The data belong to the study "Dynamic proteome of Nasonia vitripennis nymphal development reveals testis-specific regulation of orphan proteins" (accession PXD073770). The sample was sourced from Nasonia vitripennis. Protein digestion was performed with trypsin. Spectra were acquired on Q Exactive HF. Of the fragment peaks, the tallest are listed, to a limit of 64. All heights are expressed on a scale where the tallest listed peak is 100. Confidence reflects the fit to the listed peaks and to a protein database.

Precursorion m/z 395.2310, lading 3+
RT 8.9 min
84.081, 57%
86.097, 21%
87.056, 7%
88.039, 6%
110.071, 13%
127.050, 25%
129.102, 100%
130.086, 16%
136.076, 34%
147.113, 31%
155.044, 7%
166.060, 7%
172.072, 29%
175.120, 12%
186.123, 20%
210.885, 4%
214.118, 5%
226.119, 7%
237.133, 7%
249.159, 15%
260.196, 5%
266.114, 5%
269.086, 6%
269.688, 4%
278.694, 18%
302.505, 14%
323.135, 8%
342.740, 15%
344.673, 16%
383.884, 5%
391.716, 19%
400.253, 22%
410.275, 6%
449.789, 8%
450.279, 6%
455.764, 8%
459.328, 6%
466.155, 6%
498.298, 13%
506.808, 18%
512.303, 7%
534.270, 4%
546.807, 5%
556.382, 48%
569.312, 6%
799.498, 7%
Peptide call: GNNVDKPAKLK (confident)
Modifications: none; Mass error: -0.8 ppm; Backbone bonds with an ion: 8 of 10; Source protein: Apolipophorins (100120378, A0A7M7G5E8); Residues: 1690-1700
Matched peaks:
- 84.081: imm K-NH3
- 86.097: imm L/I
- 87.056: imm N
- 88.039: imm D
- 129.102: y1-H2O
- 130.086: y1-NH3
- 147.113: y1
- 155.044: b2-NH3
- 172.072: b2
- 260.196: y2
- 269.086: b3-NH3
- 278.694: y5^2
- 342.740: y6^2
- 400.253: y7^2
- 410.275: int(PAKL)
- 449.789: y8^2
- 459.328: y4
- 498.298: y9-NH3^2
- 506.808: y9^2
- 556.382: y5
- 799.498: y7